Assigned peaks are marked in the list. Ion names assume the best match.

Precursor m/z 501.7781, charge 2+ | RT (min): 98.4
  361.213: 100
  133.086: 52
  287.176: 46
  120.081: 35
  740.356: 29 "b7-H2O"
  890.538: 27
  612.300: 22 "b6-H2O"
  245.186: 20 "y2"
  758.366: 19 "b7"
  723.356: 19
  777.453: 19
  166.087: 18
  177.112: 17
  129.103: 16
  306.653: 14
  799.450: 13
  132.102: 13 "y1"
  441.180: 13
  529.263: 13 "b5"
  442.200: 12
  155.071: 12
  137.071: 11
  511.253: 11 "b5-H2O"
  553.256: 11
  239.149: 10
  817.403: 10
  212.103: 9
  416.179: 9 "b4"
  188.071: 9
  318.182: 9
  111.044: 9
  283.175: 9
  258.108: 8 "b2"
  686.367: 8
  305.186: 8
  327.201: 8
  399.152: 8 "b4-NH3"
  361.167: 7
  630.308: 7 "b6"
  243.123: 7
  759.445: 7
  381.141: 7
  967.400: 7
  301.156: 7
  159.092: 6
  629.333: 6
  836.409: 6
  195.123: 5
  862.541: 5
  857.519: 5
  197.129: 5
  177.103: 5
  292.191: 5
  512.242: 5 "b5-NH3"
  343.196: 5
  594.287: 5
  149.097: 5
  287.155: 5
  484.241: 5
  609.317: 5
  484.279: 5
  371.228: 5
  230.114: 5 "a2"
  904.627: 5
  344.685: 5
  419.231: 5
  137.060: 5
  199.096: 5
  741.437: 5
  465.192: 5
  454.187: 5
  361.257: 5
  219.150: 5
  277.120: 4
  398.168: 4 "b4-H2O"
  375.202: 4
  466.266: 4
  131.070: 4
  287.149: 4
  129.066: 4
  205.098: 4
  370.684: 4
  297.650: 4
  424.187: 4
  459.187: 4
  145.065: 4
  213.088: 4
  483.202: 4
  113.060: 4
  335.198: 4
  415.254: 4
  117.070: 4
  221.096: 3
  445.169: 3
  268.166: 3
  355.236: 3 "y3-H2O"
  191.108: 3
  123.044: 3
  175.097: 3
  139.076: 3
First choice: QESALTQLL
Chance of being right: 99%
Other contenders: none close
Modified residues: none; Molecular formula: C43H75N11O16; Theoretical neutral mass: 1001.5393 Da; Backbone bonds with an ion: 6 of 8; From protein: Transmembrane protein 176B (TMEM176B, Q3YBM2); Neutral mass: 1001.542 Da

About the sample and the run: The sample material stems from Homo sapiens. HLA class I immunopeptidomics of primary colorectal tumours was combined with matched RNA-seq. The aim was to find tumour-associated and aberrantly expressed tumour-specific antigens, and to test whether microsatellite-stable tumours are antigen poor compared with microsatellite-unstable ones. Each tumour gave one immunoprecipitation, injected twice. The sample: material: primary tumor tissue (sigmoid colon); clinical group: colon adenocarcinoma; extract: HLA class I peptides (W6/32 immunoprecipitation). No protease was used to prepare these peptides. Acquired on Orbitrap Ascend.